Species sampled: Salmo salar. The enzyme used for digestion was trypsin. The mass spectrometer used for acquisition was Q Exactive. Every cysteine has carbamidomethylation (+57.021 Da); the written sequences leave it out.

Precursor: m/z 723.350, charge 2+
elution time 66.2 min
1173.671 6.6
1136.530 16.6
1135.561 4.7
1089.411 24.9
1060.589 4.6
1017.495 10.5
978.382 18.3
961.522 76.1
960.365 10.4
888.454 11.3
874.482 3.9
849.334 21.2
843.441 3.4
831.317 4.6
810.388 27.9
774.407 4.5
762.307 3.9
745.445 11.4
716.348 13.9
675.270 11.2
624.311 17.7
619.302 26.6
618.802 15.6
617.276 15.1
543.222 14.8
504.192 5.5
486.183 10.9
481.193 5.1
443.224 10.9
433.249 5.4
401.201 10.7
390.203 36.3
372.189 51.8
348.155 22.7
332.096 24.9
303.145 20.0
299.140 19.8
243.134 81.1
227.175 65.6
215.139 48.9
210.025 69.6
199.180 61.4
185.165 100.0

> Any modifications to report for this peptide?
No, none to report.

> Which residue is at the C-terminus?
That is histidine (H).

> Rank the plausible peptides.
{"ILLQESSDQEFH": "99%"}

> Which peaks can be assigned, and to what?
a2 (199.180), b2 (227.175), y2 (303.145), y4-NH3 (543.222), y5 (675.270), y6 (762.307), y7-H2O (831.317), y7 (849.334), y8-H2O (960.365), y8 (978.382), y9-NH3 (1089.411)

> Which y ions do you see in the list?
y2, y5, y6, y7 and y8.

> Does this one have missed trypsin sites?
Zero.

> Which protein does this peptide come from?
Alpha-2-macroglobulin (LOC106612537, A0ABM3FAY5), residues 72 to 83 (not unique: other genes encoding it, 2).

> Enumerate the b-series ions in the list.
b2.